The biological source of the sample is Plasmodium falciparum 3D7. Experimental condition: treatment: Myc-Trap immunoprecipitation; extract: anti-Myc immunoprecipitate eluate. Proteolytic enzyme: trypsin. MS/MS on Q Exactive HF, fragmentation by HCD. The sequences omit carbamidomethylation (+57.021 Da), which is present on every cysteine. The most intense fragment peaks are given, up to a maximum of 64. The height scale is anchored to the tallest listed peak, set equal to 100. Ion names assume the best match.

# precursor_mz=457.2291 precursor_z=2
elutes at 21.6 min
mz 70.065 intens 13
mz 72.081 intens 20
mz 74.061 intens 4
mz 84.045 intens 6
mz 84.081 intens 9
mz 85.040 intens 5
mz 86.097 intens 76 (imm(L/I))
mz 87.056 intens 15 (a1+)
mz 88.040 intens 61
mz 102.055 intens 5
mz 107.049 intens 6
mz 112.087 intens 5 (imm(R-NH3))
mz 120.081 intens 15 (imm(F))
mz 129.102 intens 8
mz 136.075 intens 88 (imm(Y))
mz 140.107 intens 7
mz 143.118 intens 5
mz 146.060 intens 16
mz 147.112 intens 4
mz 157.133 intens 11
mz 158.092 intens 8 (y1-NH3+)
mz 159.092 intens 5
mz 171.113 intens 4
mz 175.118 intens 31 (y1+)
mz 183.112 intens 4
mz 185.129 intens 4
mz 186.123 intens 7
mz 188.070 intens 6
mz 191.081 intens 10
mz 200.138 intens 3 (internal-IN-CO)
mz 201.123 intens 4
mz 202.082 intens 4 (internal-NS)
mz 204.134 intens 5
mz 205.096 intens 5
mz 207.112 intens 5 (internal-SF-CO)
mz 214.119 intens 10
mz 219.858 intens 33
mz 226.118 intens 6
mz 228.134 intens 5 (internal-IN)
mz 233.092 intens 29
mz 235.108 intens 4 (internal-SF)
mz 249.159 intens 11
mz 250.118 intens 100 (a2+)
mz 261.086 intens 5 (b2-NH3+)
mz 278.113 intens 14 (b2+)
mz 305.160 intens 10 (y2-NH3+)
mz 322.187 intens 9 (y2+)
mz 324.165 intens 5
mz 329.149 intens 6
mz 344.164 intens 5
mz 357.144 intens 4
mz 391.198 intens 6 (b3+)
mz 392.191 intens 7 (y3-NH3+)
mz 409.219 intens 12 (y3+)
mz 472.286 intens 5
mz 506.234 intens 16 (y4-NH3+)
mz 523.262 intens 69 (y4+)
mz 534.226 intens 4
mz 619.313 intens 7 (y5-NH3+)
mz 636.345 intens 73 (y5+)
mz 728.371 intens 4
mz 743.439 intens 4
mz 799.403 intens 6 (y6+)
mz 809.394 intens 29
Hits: {"NYINSFR": "99%"}
PTMs: none | Elemental formula: C41H60N12O12 | Calculated monoisotopic mass: 912.4454 Da | Mass error: -1.9 ppm | Intensity explained: 60% | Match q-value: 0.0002 | Species: Plasmodium falciparum | Neutral mass: 912.444 Da | Residues whose order the peaks leave open: none